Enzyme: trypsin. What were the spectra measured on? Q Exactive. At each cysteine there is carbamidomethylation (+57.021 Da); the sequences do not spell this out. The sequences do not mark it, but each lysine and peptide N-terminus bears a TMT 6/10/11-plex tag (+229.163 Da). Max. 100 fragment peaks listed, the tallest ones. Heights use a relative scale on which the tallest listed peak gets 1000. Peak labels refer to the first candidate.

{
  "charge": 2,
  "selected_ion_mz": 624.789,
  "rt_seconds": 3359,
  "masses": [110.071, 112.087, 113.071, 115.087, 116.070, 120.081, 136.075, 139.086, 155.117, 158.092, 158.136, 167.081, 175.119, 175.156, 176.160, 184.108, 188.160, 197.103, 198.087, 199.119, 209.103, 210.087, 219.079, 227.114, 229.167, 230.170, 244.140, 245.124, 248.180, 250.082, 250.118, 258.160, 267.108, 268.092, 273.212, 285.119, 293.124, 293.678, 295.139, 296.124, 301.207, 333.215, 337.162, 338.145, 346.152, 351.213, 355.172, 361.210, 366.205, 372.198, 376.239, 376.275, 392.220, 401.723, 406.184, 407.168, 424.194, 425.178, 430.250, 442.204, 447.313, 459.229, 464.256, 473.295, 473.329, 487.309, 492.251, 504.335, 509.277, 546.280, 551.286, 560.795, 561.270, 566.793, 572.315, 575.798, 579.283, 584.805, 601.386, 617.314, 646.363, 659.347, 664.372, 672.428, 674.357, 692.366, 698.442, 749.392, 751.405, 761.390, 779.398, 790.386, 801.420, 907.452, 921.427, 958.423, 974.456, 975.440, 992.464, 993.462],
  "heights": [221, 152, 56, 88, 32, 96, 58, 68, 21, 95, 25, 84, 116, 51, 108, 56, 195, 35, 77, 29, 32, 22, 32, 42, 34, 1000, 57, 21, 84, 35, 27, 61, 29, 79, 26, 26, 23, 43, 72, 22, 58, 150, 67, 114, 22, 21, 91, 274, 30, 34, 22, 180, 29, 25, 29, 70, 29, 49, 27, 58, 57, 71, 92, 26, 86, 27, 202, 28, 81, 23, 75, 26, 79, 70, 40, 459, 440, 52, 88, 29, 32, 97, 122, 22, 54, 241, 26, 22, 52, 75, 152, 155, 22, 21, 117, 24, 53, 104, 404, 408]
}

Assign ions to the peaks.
[(175.119, "y1"), (361.210, "b1"), (492.251, "b2"), (579.283, "b3"), (692.366, "b4"), (779.398, "b5"), (907.452, "b6"), (158.092, "y1-NH3"), (244.140, "y2-H3PO4"), (372.198, "y3-H3PO4"), (459.229, "y4-H3PO4"), (572.315, "y5-H3PO4"), (659.347, "y6-H3PO4"), (790.386, "y7-H3PO4"), (561.270, "b3-H2O"), (674.357, "b4-H2O"), (761.390, "b5-H2O"), (333.215, "a1"), (464.256, "a2"), (551.286, "a3"), (664.372, "a4"), (751.405, "a5"), (575.798, "prec-H3PO4++"), (112.087, "imm. R-NH3"), (230.170, "tag ion")]

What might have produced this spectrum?
  MMSLSQS[+79.9663]R - 99%

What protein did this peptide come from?
Receptor-interacting serine/threonine-protein kinase 2 (RIPK2, O43353), residues 172 to 179.